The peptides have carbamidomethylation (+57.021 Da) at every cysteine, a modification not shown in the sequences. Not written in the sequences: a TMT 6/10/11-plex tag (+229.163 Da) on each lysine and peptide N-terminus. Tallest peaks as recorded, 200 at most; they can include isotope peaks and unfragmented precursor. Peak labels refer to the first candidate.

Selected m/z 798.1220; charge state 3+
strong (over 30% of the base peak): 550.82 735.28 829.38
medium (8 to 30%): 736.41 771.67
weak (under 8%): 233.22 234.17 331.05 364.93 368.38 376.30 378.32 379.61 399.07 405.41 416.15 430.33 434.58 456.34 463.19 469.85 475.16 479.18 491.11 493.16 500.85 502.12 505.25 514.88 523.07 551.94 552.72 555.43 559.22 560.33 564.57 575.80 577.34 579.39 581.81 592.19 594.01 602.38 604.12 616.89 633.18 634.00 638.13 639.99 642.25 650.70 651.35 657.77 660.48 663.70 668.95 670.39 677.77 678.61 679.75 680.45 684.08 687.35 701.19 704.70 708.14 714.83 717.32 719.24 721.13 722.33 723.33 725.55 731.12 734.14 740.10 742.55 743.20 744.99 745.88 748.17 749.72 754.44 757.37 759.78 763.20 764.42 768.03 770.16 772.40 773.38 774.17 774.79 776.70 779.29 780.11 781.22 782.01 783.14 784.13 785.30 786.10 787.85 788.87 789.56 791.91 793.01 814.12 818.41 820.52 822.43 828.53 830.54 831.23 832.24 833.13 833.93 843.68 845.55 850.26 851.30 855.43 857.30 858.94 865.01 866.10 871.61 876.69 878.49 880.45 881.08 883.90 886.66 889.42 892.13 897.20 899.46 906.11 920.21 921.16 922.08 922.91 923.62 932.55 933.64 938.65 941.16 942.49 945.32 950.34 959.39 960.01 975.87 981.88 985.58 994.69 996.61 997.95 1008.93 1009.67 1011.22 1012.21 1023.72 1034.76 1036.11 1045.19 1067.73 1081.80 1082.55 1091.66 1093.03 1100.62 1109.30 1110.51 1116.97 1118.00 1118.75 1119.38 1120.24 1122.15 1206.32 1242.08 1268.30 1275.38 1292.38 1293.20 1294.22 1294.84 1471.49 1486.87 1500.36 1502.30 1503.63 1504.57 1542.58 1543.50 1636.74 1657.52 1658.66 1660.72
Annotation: 376.30 -> y(1), 475.16 -> y(2), 735.28 -> y(4), 850.26 -> y(5), 921.16 -> y(6), 1292.38 -> y(10), 770.16 -> y(12)^2, 757.37 -> b(3), 550.82 -> b(6)^2, 651.35 -> b(8)^2, 679.75 -> b(9)^2, 771.67 -> b(11)^2, 1657.52 -> b(12), 829.38 -> b(12)^2, 959.39 -> b(14)^2, 1008.93 -> b(15)^2, 820.52 -> b(12)-H2O^2, 851.30 -> y(5)+i, 922.08 -> y(6)+i, 1293.20 -> y(10)+i, 1658.66 -> b(12)+i
Peptide: GLKPMDSNGLADPYVK
Match confidence: 99%
Other contenders: none close
Mods: only the fixed ones; Elemental formula: C99[13C]12H181N22[15N]3O30S; Explained intensity: 60%; From protein: Rabphilin-3A (Rph3a, P47708); Neutral mass: 2391.344 Da; Residues the ladder does not order: G1-K3, M5-D6, S7-N8, P13-Y14

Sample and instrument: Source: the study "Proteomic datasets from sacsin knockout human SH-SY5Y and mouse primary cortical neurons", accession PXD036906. The sample comes from Mus musculus. Digestion was done with trypsin. These are CID spectra. The fragment scans are low resolution (about ±0.5 m/z).